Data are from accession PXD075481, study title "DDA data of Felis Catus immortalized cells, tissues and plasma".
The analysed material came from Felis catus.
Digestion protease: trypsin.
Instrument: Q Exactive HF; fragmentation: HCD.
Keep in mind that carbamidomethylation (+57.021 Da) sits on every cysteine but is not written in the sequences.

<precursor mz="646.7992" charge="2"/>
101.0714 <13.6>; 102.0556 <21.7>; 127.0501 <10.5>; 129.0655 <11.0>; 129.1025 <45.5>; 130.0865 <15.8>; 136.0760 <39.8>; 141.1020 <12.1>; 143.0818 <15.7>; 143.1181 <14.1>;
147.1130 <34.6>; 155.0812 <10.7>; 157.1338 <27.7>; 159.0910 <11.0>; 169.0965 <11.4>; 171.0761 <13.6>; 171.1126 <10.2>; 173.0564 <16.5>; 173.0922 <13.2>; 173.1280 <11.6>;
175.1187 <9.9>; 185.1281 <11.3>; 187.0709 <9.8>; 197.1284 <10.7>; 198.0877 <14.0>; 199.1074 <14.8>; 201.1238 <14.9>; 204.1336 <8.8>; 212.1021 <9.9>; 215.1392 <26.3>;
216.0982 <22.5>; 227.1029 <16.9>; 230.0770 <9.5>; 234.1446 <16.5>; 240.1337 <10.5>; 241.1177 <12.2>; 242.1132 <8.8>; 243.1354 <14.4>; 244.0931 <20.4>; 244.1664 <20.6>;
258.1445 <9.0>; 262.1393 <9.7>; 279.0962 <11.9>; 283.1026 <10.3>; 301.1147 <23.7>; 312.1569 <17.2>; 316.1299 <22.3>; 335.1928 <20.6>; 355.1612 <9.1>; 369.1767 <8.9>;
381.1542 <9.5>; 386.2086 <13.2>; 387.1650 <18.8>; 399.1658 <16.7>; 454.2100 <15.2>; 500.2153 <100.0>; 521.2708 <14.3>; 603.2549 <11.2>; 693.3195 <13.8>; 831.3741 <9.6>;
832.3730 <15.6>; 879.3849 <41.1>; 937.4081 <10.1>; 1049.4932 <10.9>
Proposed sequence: GDAGLGEGDWTSK, probability 99%
Chemical formula: C54H81N15O22
Calculated monoisotopic mass: 1291.5681 Da
Intensity explained: 31%
Bond coverage: 9 of 12
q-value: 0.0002
Species: Felis catus
Observed mass: 1291.584 Da
Residues the ladder does not order: G1-D2, G6-E7, G8-D9
Fragment matches:
147.11  y1
234.14  y2
335.19  y3
521.27  y4
693.32  y6
879.38  y8
1049.49  y10
173.06  b2
244.09  b3
301.11  b4
129.10  y1-H2O
130.09  y1-NH3
283.10  b4-H2O
216.10  a3
102.06  Imm-E
159.09  Imm-W